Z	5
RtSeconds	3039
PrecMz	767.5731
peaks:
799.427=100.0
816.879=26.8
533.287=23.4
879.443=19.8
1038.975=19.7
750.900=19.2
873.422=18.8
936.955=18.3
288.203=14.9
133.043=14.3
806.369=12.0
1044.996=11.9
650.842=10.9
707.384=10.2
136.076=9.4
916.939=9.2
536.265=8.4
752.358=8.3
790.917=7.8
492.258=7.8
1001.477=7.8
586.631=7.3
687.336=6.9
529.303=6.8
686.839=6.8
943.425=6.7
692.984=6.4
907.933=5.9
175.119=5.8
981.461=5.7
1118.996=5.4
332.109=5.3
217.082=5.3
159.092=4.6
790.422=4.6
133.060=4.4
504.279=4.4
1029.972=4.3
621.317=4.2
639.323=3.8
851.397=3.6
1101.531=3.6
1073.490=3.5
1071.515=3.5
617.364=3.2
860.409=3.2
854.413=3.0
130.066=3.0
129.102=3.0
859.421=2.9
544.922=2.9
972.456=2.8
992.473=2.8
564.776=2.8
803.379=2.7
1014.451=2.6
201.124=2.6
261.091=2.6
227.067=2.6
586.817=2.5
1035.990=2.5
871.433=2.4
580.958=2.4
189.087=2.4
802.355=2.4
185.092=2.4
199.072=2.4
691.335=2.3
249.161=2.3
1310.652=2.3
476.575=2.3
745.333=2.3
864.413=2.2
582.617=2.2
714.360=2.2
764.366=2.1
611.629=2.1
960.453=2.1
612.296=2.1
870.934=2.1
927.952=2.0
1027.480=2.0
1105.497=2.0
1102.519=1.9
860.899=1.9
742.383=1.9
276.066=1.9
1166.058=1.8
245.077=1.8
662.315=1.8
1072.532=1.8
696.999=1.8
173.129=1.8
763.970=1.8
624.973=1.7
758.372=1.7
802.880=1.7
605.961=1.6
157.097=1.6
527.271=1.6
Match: LYEREDHKGLMMELSEDC(+57.02)PSIQDRFHLSEIR (confidence 0.99)
Modifications: carbamidomethylation on C18
Share of listed intensity explained: 86%
Bonds covered: 22 of 30
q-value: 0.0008
From protein: Gamma-crystallin C (CRYGC, P07315)
Residues: 92-122
Organism: Homo sapiens
Observed mass: 3832.829 Da
Matched peaks: [(133.043, "imm. C(cam)"), (136.076, "imm. Y"), (157.097, "internal-PS-CO"), (173.129, "internal-LS-CO"), (175.119, "y1"), (185.092, "internal-PS"), (189.087, "internal-SE-CO"), (199.072, "internal-SE-H2O"), (201.124, "internal-LS"), (217.082, "internal-SE"), (227.067, "internal-ED-H2O"), (245.077, "internal-ED"), (249.161, "a2"), (261.091, "internal-ME"), (276.066, "internal-DC(+57.02)"), (288.203, "y2"), (332.109, "internal-SED"), (504.279, "y4"), (529.303, "y8²⁺"), (533.287, "y13³⁺"), (536.265, "b8²⁺"), (544.922, "b13³⁺"), (564.776, "b9²⁺"), (582.617, "b14³⁺"), (586.631, "y14³⁺"), (586.817, "y9²⁺"), (611.629, "b15³⁺"), (617.364, "y5"), (621.317, "b10²⁺"), (624.973, "y15³⁺"), (650.842, "y10²⁺"), (686.839, "b11²⁺"), (687.336, "b11²⁺ 13C"), (692.984, "b17³⁺"), (696.999, "y17³⁺"), (707.384, "y11²⁺"), (742.383, "y12-NH3²⁺"), (750.900, "y12²⁺"), (752.358, "b12²⁺"), (763.970, "parent-H2O⁵⁺"), (790.422, "y13-H2O²⁺"), (790.917, "y13-NH3²⁺"), (799.427, "y13²⁺"), (806.369, "b6"), (816.879, "b13²⁺"), (864.413, "b14-H2O²⁺"), (870.934, "y14-NH3²⁺"), (871.433, "y14-NH3²⁺ 13C"), (873.422, "b14²⁺"), (879.443, "y14²⁺"), (907.933, "b15-H2O²⁺"), (916.939, "b15²⁺"), (927.952, "y15-H2O²⁺"), (936.955, "y15²⁺"), (943.425, "b7"), (972.456, "b16-H2O²⁺"), (981.461, "b16²⁺"), (992.473, "y16-H2O²⁺"), (1001.477, "y16²⁺"), (1029.972, "b17-H2O²⁺"), (1035.990, "y17-H2O²⁺"), (1038.975, "b17²⁺"), (1044.996, "y17²⁺"), (1071.515, "b8"), (1101.531, "y18²⁺"), (1118.996, "b18²⁺"), (1166.058, "y19²⁺")]

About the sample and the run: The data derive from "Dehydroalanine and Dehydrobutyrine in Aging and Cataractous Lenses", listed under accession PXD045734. Sample organism: Homo sapiens. The digestion used trypsin. Instrument = Q Exactive; fragmentation = HCD.